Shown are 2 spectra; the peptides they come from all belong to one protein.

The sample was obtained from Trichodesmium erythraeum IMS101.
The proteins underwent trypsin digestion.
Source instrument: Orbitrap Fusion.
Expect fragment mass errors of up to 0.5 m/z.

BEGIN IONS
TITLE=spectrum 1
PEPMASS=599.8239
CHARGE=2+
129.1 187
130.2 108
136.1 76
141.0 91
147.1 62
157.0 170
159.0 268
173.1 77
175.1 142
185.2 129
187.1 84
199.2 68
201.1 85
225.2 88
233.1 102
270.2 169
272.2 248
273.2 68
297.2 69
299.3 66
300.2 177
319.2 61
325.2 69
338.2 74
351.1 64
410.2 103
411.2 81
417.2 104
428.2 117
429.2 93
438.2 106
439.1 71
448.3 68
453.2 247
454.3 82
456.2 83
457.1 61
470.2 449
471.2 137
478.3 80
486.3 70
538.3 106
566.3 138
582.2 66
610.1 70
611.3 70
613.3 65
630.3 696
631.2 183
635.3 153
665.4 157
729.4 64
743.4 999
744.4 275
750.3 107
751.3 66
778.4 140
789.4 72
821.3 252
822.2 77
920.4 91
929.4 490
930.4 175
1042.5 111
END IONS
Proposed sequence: GVLWIC(+57.02)PPTR
Certainty: 0.99
Peaks accounted for: [(129.1, "a2+"), (157.0, "b2+"), (159.0, "imm(W)"), (175.1, "y1+"), (270.2, "b3+"), (428.2, "a4+"), (438.2, "b4-H2O+"), (453.2, "y4-NH3+"), (454.3, "y4-NH3+ isotope"), (456.2, "b4+"), (470.2, "y4+"), (471.2, "y4+ isotope"), (613.3, "y5-NH3+"), (630.3, "y5+"), (631.2, "y5+ isotope"), (729.4, "b6+"), (743.4, "y6+"), (744.4, "y6+ isotope"), (929.4, "y7+"), (930.4, "y7+ isotope"), (1042.5, "y8+")]

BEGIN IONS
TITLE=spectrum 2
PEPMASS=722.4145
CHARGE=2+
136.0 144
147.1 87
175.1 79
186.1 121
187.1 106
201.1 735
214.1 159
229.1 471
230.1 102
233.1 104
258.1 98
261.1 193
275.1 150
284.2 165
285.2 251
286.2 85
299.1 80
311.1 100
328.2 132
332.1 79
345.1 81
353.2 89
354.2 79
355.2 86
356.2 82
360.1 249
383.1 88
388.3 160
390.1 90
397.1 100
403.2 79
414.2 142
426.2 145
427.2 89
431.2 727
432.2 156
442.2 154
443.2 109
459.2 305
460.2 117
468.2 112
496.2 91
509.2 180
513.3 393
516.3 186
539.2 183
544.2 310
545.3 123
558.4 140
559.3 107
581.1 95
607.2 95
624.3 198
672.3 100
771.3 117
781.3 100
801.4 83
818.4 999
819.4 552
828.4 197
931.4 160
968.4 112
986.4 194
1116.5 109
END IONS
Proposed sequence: DIVNAIPYVAIQK
Certainty: 0.99
Peaks accounted for: [(136.0, "imm(Y)"), (147.1, "y1+"), (201.1, "a2+"), (229.1, "b2+"), (258.1, "y2-NH3+"), (275.1, "y2+"), (328.2, "b3+"), (388.3, "y3+"), (414.2, "a4+"), (442.2, "b4+"), (459.2, "y4+"), (460.2, "y4+ isotope"), (496.2, "b5-NH3+"), (513.3, "b5+"), (558.4, "y5+"), (801.4, "y7-NH3+"), (818.4, "y7+"), (819.4, "y7+ isotope"), (931.4, "y8+"), (1116.5, "y10+")]

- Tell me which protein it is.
  Aconitate hydratase B (Tery_0664, Q118H1).

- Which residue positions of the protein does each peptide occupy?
  DIVNAIPYVAIQK (538-550), GVLWICPPTR (722-731).

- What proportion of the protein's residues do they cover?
  Of 869 residues, they cover 23 (3%).